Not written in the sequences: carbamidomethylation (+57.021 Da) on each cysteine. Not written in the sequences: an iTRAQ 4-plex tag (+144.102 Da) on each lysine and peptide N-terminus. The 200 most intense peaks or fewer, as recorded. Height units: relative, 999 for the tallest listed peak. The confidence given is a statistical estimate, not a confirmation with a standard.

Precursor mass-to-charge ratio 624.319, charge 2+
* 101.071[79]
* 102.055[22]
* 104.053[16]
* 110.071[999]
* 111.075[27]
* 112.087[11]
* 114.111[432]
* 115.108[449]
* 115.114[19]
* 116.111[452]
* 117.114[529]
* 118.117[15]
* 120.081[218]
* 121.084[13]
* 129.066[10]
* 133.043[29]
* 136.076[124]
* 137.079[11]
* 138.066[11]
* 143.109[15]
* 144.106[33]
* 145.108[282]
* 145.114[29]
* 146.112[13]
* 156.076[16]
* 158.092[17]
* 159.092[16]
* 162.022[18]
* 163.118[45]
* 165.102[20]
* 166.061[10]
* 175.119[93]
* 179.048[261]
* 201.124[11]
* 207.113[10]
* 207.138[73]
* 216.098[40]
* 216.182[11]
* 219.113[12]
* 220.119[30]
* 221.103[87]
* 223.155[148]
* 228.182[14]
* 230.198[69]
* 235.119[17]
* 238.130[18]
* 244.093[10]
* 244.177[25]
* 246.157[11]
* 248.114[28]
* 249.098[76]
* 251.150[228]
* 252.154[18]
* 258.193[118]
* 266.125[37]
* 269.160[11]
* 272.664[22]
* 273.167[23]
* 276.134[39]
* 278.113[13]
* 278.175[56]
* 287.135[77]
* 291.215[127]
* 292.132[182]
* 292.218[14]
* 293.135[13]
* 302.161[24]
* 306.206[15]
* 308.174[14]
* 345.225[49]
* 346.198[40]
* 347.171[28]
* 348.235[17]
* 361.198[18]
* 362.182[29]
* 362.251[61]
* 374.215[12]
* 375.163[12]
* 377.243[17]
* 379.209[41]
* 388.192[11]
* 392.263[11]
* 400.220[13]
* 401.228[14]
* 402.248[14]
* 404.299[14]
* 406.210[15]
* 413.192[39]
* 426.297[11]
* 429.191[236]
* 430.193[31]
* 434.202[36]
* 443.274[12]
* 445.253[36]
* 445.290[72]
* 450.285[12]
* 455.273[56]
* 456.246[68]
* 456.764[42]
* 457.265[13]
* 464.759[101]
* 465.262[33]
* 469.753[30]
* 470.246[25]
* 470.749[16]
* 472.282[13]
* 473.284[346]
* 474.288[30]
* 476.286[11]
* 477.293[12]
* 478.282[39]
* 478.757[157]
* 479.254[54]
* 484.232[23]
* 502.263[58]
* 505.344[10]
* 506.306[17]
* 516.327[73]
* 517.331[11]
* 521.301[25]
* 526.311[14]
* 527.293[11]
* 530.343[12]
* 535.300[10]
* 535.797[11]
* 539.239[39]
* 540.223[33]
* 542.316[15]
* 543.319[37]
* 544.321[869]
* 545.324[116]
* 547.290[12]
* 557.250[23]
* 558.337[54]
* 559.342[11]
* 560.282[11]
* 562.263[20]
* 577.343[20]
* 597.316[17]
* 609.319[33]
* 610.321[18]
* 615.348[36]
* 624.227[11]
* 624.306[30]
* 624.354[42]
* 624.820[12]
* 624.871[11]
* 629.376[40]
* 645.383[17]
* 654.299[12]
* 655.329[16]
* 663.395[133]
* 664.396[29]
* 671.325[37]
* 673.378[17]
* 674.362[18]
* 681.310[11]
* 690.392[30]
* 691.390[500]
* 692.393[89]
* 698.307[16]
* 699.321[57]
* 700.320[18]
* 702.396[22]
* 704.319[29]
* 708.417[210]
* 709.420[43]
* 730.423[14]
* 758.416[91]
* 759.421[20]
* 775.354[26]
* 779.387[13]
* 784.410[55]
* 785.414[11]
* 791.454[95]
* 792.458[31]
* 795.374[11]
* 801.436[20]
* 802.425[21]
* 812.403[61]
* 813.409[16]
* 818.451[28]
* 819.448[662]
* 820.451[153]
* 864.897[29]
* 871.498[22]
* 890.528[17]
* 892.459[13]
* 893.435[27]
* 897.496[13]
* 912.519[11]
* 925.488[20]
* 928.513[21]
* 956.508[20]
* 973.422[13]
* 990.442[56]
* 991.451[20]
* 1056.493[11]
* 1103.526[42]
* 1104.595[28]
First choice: ISQAFQHLC [0.99]
Calculated monoisotopic mass: 1246.6250 Da; Share of listed intensity explained: 72%; Backbone bonds with an ion: 8 of 8; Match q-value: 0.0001; Taxon: Mus musculus; Cleavage: one end was not made by the enzyme; Stretches of unproven order: none
Peak assignments: imm(H) (110.071), b(4)+ (544.321), b(6)+ (819.448), reporter (117.114), b(5)+ (691.390), reporter (116.111), reporter (115.108), reporter (114.111), b(3)+ (473.284), intact tag (145.108), y(1)+ (179.048), y(3)+ (429.191), internal HL (251.150), imm(F) (120.081), y(2)+ (292.132), b(7)++ (478.757), b(6)+ M+1 (820.451), internal HL-CO (223.155), a(5)+ (663.395), b(1)+ (258.193), b(4)+ M+1 (545.324), a(6)+ (791.454), b(5)+ M+1 (692.393), imm(Q) (101.071), internal SQA (287.135), a(4)+ (516.327), a(3)+ (445.290), a(1)+ (230.198), y(8)+ (990.442), b(3)-H2O+ (455.273), b(7)++ M+1 (479.254), b(2)+ (345.225), internal QHL (379.209), internal SQ (216.098), internal FQ (276.134), internal FQH (413.192), y(4)-H2O+ (539.239), internal QH (266.125), internal SQAF (434.202), y(4)-NH3+ (540.223), a(6)+ M+1 (792.458), y(3)+ M+1 (430.193), b(7)-H2O++ (469.753), b(3)+ M+1 (474.288), imm(C(cam)) (133.043), y(5)+ (704.319), a(5)+ M+1 (664.396), internal QAF (347.171), imm(H) M+1 (111.075), y(6)+ (775.354), b(7)-NH3++ (470.246), y(4)+ (557.250), internal AFQH (484.232), b(6)-NH3+ (802.425), a(7)+ (928.513), b(6)-H2O+ (801.436), b(7)+ (956.508), y(8)+ M+1 (991.451), reporter (115.114), internal HL M+1 (252.154), b(5)-NH3+ (674.362), internal QH-CO (238.130), b(5)-H2O+ (673.378), b(7)-NH3++ M+1 (470.749), reporter M+1 (118.117), b(4)-H2O+ (526.311), imm(F) M+1 (121.084), intact tag M+1 (146.112), y(8)-NH3+ (973.422), y(2)+ M+1 (293.135), internal AF (219.113), a(4)+ M+1 (517.331), b(4)-NH3+ (527.293), b(8)++ M+1 (535.797), b(8)++ (535.300)

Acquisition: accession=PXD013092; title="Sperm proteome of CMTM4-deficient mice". The sample was prepared from Mus musculus. Conditions of this sample: material: sperm; itraq mix: Cmtm4 knockout and wild type. The peptides come from proteins digested with trypsin. Acquisition was done on Q Exactive.